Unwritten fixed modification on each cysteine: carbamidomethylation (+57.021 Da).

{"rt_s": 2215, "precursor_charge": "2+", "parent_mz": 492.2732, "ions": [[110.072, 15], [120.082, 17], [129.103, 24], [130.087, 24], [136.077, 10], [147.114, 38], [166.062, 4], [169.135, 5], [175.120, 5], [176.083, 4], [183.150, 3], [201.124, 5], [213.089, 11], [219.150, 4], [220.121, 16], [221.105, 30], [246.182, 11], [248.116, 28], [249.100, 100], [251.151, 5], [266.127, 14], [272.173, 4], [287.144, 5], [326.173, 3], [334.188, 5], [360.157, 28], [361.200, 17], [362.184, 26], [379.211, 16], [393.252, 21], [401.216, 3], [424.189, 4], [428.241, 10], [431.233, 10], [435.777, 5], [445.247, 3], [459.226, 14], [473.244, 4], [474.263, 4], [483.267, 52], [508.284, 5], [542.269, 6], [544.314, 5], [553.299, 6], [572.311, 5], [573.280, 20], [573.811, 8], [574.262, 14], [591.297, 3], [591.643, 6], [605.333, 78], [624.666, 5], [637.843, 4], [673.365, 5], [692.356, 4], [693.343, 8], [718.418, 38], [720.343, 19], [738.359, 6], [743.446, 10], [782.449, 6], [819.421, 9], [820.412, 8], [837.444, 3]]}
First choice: QHLPDFVK - near certain, 99%
Mods: none
Elemental formula: C46H70N12O12
Neutral mass: 982.532 Da
Marked peaks: 110.07 -> Imm-H, 120.08 -> Imm-F, 129.10 -> y1-H2O, 130.09 -> y1-NH3, 147.11 -> y1, 213.09 -> int. PD, 246.18 -> y2, 248.12 -> b2-H2O, 249.10 -> b2-NH3, 251.15 -> int. HL, 266.13 -> b2, 287.14 -> b5-H2O++, 326.17 -> int. LPD, 360.16 -> int. PDF, 361.20 -> b3-H2O, 362.18 -> b3-NH3, 379.21 -> b3, 393.25 -> y3, 428.24 -> y7++, 459.23 -> int. PDFV, 473.24 -> int. LPDF, 483.27 -> prec-H2O++, 508.28 -> y4, 573.28 -> b5-H2O, 574.26 -> b5-NH3, 591.30 -> b5, 605.33 -> y5, 718.42 -> y6, 738.36 -> b6, 819.42 -> b7-H2O, 820.41 -> b7-NH3

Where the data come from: organism=Homo sapiens. The peptides result from digestion with trypsin. How were the ions fragmented? By HCD.